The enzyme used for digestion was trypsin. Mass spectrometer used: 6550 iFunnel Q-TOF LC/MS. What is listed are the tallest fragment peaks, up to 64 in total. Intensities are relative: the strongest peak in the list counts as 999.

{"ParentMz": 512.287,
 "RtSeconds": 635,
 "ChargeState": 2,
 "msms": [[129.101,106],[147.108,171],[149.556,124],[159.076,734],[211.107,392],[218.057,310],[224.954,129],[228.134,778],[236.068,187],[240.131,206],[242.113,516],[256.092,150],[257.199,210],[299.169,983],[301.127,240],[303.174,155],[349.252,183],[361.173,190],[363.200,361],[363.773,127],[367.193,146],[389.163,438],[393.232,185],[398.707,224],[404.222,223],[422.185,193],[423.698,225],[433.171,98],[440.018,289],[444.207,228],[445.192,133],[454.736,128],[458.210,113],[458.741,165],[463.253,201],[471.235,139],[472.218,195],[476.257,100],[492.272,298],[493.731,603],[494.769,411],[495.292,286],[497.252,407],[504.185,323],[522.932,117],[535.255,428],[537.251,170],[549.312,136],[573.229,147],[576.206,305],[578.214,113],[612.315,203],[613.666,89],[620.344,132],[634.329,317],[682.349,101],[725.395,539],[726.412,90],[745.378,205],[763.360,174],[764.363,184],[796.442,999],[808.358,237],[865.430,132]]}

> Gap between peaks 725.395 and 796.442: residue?
Delta = 71.047; match: alanine (A) (residue mass 71.037).

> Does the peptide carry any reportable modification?
Negative.

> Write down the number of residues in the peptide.
Residues: 10.

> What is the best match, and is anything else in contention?
#1 VQALHATGAR (99%)

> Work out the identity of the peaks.
y3 +GAR 303.174, y4 +T 404.222, y6 +HA 612.315, y7 +L 725.395, y7^2+ 363.200, y8 +A 796.442, b2 +VQ 228.134, b3 +A 299.169, b5 +LH 549.312, b6 +A 620.344, b2-17 211.107

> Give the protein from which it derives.
L-xylulose reductase (DCXR, Q7Z4W1), residues 24 to 33.